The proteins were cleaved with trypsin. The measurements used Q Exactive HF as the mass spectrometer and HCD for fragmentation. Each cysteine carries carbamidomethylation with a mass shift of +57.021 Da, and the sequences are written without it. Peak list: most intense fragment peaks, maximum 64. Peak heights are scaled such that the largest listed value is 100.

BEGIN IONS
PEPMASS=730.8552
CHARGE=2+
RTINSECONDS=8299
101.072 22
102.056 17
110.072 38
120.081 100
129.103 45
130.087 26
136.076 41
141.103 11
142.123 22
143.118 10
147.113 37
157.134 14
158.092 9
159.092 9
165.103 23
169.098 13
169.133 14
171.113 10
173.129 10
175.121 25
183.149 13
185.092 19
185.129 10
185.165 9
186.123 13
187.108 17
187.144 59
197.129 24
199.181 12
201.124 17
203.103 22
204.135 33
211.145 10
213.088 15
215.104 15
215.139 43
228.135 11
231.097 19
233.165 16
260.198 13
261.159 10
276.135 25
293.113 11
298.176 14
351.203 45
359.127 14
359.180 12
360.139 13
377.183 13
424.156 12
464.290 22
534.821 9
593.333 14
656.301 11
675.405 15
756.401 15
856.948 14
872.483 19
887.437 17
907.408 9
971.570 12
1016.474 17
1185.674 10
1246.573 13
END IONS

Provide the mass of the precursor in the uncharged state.
Result 1459.696 Da; calc: (m/z − 1.00728) × 2.

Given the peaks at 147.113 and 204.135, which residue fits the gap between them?
Subtraction gives 57.022, which matches the residue mass of glycine (G) (57.021).

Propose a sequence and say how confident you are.
1. ITTEEMYEIFGK (0.99)

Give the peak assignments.
147.11: y1; 204.14: y2; 351.20: y3; 464.29: y4; 593.33: y5; 756.40: y6; 887.44: y7; 1016.47: y8; 1246.57: y10; 215.14: b2; 129.10: y1-H2O; 130.09: y1-NH3; 186.12: y2-H2O; 187.11: y2-NH3; 197.13: b2-H2O; 298.18: b3-H2O; 187.14: a2; 185.09: TT-H2O internal; 203.10: TT internal; 213.09: TE-H2O internal; 231.10: TE internal; 233.17: IF-CO internal; 261.16: IF internal; 293.11: YE internal; 360.14: TEE internal; 424.16: EMY internal; 102.06: imm. E; 120.08: imm. F; 136.08: imm. Y

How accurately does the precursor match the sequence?
The theoretical m/z is 730.8525, which gives an error of +3.7 ppm.

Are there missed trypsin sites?
Missed cleavages: none.

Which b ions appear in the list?
b2.